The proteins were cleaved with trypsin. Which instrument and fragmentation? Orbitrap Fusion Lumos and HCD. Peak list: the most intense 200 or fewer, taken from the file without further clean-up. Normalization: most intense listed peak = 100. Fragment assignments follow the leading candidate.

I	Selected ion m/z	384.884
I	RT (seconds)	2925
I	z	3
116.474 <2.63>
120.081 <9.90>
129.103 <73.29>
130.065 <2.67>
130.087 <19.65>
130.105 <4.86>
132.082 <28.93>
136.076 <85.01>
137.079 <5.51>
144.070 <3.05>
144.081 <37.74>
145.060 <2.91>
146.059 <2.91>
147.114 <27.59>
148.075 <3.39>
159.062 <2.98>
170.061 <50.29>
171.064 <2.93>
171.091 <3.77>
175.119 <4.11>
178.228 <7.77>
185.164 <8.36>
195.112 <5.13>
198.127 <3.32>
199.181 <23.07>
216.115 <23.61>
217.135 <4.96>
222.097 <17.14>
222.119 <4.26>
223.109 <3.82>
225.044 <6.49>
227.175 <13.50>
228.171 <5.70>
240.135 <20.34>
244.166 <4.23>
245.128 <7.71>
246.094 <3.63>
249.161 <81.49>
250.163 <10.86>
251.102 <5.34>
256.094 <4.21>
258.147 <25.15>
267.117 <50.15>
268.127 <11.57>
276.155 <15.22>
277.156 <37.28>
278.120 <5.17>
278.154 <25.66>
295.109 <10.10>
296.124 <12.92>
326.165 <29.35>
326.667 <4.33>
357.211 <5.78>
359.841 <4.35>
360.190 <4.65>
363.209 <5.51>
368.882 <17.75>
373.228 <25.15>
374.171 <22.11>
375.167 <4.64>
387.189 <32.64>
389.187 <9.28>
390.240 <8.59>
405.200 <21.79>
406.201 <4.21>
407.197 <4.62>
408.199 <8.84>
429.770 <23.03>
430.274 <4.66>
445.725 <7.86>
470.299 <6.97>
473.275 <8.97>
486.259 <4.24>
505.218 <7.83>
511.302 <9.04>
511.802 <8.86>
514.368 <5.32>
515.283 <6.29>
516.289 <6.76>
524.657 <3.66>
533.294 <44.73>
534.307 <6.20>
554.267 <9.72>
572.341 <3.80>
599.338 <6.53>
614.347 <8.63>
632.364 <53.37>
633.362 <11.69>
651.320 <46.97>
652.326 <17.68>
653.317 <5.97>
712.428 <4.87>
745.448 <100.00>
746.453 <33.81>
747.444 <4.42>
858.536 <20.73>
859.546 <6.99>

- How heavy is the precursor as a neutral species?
  (m/z − 1.00728) × 3 = 1151.630 Da.

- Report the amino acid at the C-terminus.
  Residue: lysine (K).

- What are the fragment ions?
  147.114 [y1], 276.155 [y2], 405.200 [y3], 533.294 [y4], 632.364 [y5], 745.448 [y6], 373.228 [y6++], 858.536 [y7], 429.770 [y7++], 511.302 [y8++], 295.109 [b2], 408.199 [b3], 129.103 [y1-H2O], 130.087 [y1-NH3], 258.147 [y2-H2O], 387.189 [y3-H2O], 515.283 [y4-H2O], 614.347 [y5-H2O], 267.117 [a2], 199.181 [int(LL-CO)], 227.175 [int(LL)], 228.171 [int(VK)], 249.161 [int(YL-CO)], 277.156 [int(YL)], 390.240 [int(YLL)], 470.299 [int(LVKE)], 486.259 [int(VKEE)], 136.076 [immonium Y], 130.105 [y1-H2O iso1], 137.079 [immonium Y iso1], 250.163 [int(YL-CO) iso1], 406.201 [y3 iso1], 430.274 [y7++ iso1], 511.802 [y8++ iso1], 633.362 [y5 iso1], 746.453 [y6 iso1], 859.546 [y7 iso1]

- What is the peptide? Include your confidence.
  MYLLVKEEK
How sure: high

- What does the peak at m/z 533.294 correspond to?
  m/z 533.294: y4, the last 4 residues (KEEK), charge 1+.